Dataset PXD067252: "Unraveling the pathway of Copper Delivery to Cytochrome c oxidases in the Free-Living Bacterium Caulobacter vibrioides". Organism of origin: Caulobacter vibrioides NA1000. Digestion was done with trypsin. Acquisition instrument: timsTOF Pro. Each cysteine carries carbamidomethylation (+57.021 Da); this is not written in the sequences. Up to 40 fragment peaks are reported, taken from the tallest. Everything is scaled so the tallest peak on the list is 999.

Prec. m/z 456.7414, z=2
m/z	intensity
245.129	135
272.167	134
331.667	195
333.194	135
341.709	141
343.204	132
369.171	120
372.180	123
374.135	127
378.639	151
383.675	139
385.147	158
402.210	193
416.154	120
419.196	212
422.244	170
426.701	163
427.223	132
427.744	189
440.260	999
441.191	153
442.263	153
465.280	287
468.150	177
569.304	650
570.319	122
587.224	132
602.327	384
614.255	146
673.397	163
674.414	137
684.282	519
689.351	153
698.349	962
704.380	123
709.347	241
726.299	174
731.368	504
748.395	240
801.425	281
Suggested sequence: TLEEPPAR
Match probability: 0.99
Mods: none
Formula: C39H65N11O14
Monoisotopic mass: 911.4712 Da
Precursor error: -3.3 ppm
Share of listed intensity explained: 29%
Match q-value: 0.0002
From protein: DNA polymerase III, delta' subunit (CCNA_01899, A0A0H3C919)
Location: 149-156
Protein's organism: Caulobacter vibrioides
Annotation: 440.26 y4; 698.35 y6; 569.30 y5; 343.20 y3